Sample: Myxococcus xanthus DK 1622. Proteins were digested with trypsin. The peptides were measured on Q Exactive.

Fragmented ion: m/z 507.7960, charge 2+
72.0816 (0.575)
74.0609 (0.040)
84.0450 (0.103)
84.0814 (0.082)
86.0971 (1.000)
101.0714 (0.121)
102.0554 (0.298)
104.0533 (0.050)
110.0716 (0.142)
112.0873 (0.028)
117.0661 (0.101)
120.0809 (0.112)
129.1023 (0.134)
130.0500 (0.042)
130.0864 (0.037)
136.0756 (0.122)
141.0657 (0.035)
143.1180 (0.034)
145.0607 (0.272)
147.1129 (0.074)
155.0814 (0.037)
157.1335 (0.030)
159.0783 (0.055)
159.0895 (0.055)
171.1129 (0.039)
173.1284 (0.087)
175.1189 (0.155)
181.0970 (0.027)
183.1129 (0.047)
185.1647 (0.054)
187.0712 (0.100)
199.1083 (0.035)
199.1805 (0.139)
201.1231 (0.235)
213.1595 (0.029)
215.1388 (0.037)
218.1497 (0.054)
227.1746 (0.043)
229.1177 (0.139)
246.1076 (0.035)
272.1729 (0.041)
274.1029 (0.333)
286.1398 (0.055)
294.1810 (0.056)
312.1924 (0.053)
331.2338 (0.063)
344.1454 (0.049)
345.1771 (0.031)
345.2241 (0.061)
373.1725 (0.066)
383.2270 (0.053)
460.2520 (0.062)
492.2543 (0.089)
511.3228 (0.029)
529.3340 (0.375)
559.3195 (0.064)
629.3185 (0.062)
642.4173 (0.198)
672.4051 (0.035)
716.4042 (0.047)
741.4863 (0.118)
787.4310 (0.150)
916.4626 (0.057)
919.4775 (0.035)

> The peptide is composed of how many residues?
Its length is 10 residues.

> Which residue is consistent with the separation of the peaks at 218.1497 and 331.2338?
gap=113.0841; residue=leucine or isoleucine (L/I); residue mass=113.0841

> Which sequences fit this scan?
SGEVLPTLAK
Estimated probability: 0.99

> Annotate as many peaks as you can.
72.0816 is imm V, 74.0609 is imm T, 84.0450 is imm E-H2O, 84.0814 is imm K-NH3, 86.0971 is imm L/I, 102.0554 is imm E, 117.0661 is a(2), 129.1023 is y(1)-H2O, 130.0864 is y(1)-NH3, 145.0607 is b(2), 147.1129 is y(1), 171.1129 is internal PT-CO, 181.0970 is internal PT-H2O, 185.1647 is internal VL-CO, 187.0712 is internal GE, 199.1083 is internal PT, 201.1231 is y(2)-NH3, 213.1595 is internal VL, 215.1388 is internal TL, 218.1497 is y(2), 229.1177 is internal EV, 246.1076 is a(3), 274.1029 is b(3), 286.1398 is internal GEV, 294.1810 is internal LPT-H2O, 312.1924 is internal LPT, 331.2338 is y(3), 345.1771 is a(4), 373.1725 is b(4), 383.2270 is internal PTLA, 511.3228 is y(5)-H2O, 529.3340 is y(5), 642.4173 is y(6), 741.4863 is y(7)

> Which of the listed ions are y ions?
y1, y2, y3, y5, y6 and y7.

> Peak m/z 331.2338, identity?
m/z 331.2338 = y(3); the last 3 residues (LAK), charge 1+.